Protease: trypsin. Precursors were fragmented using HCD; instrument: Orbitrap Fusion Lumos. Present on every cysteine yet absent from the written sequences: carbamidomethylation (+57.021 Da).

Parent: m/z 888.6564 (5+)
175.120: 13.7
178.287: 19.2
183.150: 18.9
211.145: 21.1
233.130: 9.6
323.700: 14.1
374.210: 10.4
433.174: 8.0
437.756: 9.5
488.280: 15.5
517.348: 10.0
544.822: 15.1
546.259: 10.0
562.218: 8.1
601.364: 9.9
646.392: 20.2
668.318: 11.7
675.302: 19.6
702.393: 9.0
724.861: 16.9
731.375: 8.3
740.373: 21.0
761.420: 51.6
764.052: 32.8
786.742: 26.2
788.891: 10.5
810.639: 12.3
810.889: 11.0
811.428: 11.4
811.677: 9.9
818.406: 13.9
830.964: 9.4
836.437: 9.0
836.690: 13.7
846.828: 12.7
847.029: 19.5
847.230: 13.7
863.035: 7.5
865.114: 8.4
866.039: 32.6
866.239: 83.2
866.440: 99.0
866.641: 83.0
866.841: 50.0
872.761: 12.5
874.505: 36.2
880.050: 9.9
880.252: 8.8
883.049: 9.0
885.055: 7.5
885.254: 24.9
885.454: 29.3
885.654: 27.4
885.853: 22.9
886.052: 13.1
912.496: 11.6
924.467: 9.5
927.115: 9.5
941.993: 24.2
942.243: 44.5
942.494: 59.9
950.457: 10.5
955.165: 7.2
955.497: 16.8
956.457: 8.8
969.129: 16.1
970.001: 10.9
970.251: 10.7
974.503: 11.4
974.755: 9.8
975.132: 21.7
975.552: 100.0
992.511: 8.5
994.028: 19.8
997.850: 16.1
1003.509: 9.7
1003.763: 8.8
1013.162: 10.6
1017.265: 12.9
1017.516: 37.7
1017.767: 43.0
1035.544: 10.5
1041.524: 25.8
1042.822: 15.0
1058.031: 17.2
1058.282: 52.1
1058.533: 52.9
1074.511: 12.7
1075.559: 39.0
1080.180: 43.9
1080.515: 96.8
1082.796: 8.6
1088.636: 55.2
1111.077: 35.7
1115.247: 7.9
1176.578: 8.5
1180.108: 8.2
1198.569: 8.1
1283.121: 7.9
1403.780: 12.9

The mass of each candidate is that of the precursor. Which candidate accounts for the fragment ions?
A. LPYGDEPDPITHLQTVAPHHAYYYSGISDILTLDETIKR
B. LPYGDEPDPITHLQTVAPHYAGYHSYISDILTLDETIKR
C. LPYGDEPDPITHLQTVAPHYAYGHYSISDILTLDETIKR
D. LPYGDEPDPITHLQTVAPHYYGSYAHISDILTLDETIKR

Candidate A.

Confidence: confident
Ion assignments: 175.120 -> y1; 517.348 -> y4; 646.392 -> y5; 323.700 -> y5 2+; 761.420 -> y6; 874.505 -> y7; 437.756 -> y7 2+; 975.552 -> y8; 488.280 -> y8 2+; 1088.636 -> y9; 544.822 -> y9 2+; 601.364 -> y10 2+; 1403.780 -> y12; 702.393 -> y12 2+; 830.964 -> y15 2+; 912.496 -> y16 2+; 994.028 -> y17 2+; 1075.559 -> y18 2+; 1111.077 -> y19 2+; 786.742 -> y20 3+; 955.165 -> y25 3+; 997.850 -> y26 3+; 1035.544 -> y27 3+; 866.039 -> y38 5+; 211.145 -> b2; 374.210 -> b3; 546.259 -> b5; 675.302 -> b6; 1198.569 -> b11; 668.318 -> b12 2+; 724.861 -> b13 2+; 788.891 -> b14 2+; 924.467 -> b17 2+; 1041.524 -> b19 2+; 740.373 -> b20 3+; 764.052 -> b21 3+; 818.406 -> b22 3+; 872.761 -> b23 3+; 927.115 -> b24 3+; 975.132 -> b26 3+; 1080.180 -> b29 3+; 183.150 -> a2; 885.055 -> precursor-H2O 5+; 885.254 -> precursor-NH3 5+; 433.174 -> internal-PYGD; 562.218 -> internal-PYGDE; 866.239 -> y38 5+ 13C; 866.440 -> y38 5+ 13C2; 866.641 -> y38 5+ 13C3; 885.454 -> precursor-NH3 5+ 13C; 885.654 -> precursor-NH3 5+ 13C2; 885.853 -> precursor-NH3 5+ 13C3; 955.497 -> y25 3+ 13C; 1080.515 -> b29 3+ 13C